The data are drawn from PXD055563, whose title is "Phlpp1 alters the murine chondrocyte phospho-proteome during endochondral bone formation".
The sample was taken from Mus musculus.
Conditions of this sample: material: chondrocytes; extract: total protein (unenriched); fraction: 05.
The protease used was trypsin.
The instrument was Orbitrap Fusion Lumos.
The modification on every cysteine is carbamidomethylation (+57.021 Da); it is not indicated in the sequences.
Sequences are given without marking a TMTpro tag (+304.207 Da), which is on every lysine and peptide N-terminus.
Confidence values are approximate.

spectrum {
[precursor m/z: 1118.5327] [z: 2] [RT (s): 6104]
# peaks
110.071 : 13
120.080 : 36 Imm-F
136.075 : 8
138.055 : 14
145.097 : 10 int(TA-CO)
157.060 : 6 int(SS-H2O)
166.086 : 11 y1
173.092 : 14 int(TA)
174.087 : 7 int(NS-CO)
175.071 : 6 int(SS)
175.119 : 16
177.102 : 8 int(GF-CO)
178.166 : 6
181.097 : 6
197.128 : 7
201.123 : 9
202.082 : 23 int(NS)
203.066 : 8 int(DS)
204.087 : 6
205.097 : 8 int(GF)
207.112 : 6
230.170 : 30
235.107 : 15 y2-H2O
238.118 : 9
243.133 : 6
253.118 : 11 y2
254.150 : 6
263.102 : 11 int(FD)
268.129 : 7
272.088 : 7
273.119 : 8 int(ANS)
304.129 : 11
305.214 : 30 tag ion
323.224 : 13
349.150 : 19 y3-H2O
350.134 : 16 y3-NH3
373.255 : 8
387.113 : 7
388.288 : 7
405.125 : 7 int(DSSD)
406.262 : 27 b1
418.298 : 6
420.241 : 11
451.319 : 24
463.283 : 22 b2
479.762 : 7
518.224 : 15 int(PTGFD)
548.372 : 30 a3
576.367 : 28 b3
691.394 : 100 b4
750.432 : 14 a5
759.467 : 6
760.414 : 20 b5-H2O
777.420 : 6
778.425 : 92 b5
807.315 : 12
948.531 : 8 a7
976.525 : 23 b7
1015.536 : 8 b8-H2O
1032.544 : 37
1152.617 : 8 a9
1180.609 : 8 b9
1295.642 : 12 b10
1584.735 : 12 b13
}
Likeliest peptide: TGLDSPTGFDSSDITANSF (almost certain)
Molecular formula: C90[13C]7H147N21[15N]2O37
Precursor error: +0.2 ppm
Explained intensity: 68%
Bond coverage: 11 of 18
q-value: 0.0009
Organism: Mus musculus
Observed mass: 2235.051 Da
Peptide ends: one end was not made by the enzyme